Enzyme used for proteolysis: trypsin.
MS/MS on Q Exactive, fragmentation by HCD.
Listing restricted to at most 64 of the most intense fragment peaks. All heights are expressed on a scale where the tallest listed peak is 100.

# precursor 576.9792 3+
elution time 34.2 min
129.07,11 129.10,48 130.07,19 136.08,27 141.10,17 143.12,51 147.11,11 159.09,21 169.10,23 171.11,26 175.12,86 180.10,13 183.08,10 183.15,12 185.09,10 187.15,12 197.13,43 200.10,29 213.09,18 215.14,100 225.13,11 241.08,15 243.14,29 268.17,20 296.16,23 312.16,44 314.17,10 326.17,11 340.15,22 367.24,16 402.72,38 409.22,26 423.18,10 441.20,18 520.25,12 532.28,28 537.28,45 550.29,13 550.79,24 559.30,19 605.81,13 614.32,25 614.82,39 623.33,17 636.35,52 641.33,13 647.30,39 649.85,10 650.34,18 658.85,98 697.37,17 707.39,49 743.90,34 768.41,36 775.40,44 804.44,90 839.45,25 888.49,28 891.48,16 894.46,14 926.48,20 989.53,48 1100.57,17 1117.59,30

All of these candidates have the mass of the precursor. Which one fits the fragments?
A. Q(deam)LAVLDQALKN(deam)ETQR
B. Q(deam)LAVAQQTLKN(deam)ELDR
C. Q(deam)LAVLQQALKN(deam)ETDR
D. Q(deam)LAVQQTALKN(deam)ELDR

B; Q(deam)LAVAQQTLKN(deam)ELDR. The counts of b and y ions that match are 5 for A, 13 for B, 5 for C and 9 for D.

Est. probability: 0.98
Assigned peaks:
* 175.12 = y1+
* 532.28 = y4+
* 647.30 = y5+
* 775.40 = y6+
* 888.49 = y7+
* 989.53 = y8+
* 1117.59 = y9+
* 559.30 = y9++
* 623.33 = y10++
* 658.85 = y11++
* 743.90 = y13++
* 243.14 = b2+
* 314.17 = b3+
* 1100.57 = y9-NH3+
* 550.29 = y9-H2O++
* 550.79 = y9-NH3++
* 614.32 = y10-H2O++
* 614.82 = y10-NH3++
* 649.85 = y11-H2O++
* 650.34 = y11-NH3++
* 225.13 = b2-H2O+
* 296.16 = b3-H2O+
* 215.14 = a2+
* 143.12 = internal-AV-CO
* 171.11 = internal-AV
* 200.10 = internal-AQ